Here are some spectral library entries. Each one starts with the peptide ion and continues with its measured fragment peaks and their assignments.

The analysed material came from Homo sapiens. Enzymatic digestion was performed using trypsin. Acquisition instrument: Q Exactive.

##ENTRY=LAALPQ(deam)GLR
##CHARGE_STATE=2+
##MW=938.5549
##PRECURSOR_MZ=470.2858
|Peak m/z|intensity|Ion|
|:-:|:-:|:-:|
|136.075|12||
|143.118|2||
|147.112|14||
|157.133|28|a2|
|175.119|29|y1|
|183.112|11||
|185.128|54|b2|
|185.165|2||
|200.139|6||
|204.134|6||
|211.107|9||
|215.444|3||
|226.118|8||
|228.134|42||
|256.165|39|b3|
|286.163|6|y5^2|
|301.186|82||
|345.223|3|y3|
|372.224|14||
|453.342|2||
|571.319|100|y5|
|599.350|6||
|684.405|6|y6|
|712.432|10||
|755.439|43|y7|
|826.475|24|y8|
|827.369|27||
$$$$
How sure: 0.98